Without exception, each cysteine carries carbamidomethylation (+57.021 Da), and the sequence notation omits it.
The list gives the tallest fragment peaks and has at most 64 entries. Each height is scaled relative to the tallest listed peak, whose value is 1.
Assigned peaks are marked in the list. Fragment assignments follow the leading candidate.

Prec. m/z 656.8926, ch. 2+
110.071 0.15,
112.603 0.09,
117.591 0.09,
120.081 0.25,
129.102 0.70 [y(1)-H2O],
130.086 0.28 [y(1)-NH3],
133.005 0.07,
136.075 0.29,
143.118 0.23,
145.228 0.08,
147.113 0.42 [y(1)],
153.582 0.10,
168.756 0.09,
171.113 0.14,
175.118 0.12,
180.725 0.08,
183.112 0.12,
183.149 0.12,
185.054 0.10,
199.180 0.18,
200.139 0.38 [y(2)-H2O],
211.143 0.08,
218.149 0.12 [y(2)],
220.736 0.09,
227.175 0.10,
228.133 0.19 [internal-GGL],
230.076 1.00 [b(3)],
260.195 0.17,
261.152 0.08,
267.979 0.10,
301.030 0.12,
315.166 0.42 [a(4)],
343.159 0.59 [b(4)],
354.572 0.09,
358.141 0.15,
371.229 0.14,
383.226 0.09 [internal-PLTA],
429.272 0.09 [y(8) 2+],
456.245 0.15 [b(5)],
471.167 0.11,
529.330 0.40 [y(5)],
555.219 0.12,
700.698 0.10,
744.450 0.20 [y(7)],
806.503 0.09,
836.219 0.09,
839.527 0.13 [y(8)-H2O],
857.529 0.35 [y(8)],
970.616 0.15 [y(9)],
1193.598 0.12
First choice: DGGLILSKPLTAK
ID confidence: 99%
Formula: C59H105N15O18
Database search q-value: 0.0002
Source protein: Acetylglutamate kinase (argB, A0A0K2G6U8)
Taxon: Nitrospira moscoviensis
Observed mass: 1311.771 Da
Residues whose order the peaks leave open: D1-G3, S7-K8, P9-T11

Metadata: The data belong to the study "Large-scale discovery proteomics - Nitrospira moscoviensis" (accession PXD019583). Species: Nitrospira moscoviensis. Conditions of this sample: run type: fraction series; strain: M-1; genome: NZ_CP011801.1; material: cells; medium: NOB mineral salts medium with nitrite; setting: membrane bioreactor, steady state; extract: soluble protein fraction, high pH reversed-phase fractionated; fraction: high pH fraction 5. Digestion protease: trypsin. For these measurements the instrument was Q Exactive.